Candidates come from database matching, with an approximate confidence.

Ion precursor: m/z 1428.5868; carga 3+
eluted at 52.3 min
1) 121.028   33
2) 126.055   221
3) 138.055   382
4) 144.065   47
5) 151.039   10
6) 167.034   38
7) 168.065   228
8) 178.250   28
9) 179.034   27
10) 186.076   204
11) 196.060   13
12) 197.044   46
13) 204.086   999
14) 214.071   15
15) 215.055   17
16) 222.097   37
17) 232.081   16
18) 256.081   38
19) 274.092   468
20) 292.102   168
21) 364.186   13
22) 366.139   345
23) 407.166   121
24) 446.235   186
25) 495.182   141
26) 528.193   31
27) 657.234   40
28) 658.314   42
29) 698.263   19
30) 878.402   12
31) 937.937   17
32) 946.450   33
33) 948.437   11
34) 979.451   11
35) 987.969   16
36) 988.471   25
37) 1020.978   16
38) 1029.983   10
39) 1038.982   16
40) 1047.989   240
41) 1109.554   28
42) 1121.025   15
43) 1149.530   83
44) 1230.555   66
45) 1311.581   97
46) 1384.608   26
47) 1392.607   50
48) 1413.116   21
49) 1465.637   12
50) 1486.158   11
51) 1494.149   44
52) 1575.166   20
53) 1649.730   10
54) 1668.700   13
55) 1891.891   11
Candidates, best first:
* TVYVHAN(HexNAc5Hex4Fuc1NeuAc2)QTGYPDPSSR - 90%
Modifications: an N-glycan of composition HexNAc5Hex4Fuc1NeuAc2 on N7; Elemental formula: C174H271N31O93; Calculated mass: 4282.7429 Da; Precursor error: -1.0 ppm; Matched intensity: 77%; Cleavages seen: 5 of 16; Species: Homo sapiens; Residues whose order the peaks leave open: T1-Y3, V4-Q8, G10-Y11, P12-D13, P14-R17
Peak assignments:
1) 121.028   33 n/a
2) 126.055   221 n/a
3) 138.055   382 HexNAc fragment
4) 144.065   47 HexNAc fragment
5) 151.039   10 n/a
6) 167.034   38 n/a
7) 168.065   228 HexNAc-2H2O
8) 178.250   28 n/a
9) 179.034   27 n/a
10) 186.076   204 HexNAc-H2O
11) 196.060   13 n/a
12) 197.044   46 n/a
13) 204.086   999 HexNAc
14) 214.071   15 n/a
15) 215.055   17 n/a
16) 222.097   37 n/a
17) 232.081   16 n/a
18) 256.081   38 n/a
19) 274.092   468 NeuAc-H2O
20) 292.102   168 NeuAc
21) 364.186   13 b3+
22) 366.139   345 HexHexNAc
23) 407.166   121 n/a
24) 446.235   186 y4+
25) 495.182   141 n/a
26) 528.193   31 Hex2HexNAc
27) 657.234   40 HexHexNAcNeuAc
28) 658.314   42 y6+
29) 698.263   19 n/a
30) 878.402   12 y8+
31) 937.937   17 n/a
32) 946.450   33 Y0++
33) 948.437   11 n/a
34) 979.451   11 y9+
35) 987.969   16 n/a
36) 988.471   25 n/a
37) 1020.978   16 n/a
38) 1029.983   10 n/a
39) 1038.982   16 n/a
40) 1047.989   240 Y1++
41) 1109.554   28 n/a
42) 1121.025   15 Y1+Fuc++
43) 1149.530   83 Y2++
44) 1230.555   66 Y3++
45) 1311.581   97 Y4++
46) 1384.608   26 n/a
47) 1392.607   50 Y5++
48) 1413.116   21 n/a
49) 1465.637   12 n/a
50) 1486.158   11 n/a
51) 1494.149   44 n/a
52) 1575.166   20 n/a
53) 1649.730   10 n/a
54) 1668.700   13 n/a
55) 1891.891   11 Y0+

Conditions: The sample derives from Homo sapiens. Recorded for this sample: material: intervertebral disc; extract: 4M guanidine hydrochloride extract, tryptic peptides; fraction: high pH reversed-phase fraction 2. Enzymatic digestion was performed using trypsin. Tandem mass spectra were obtained on Orbitrap Fusion Lumos by means of HCD fragmentation.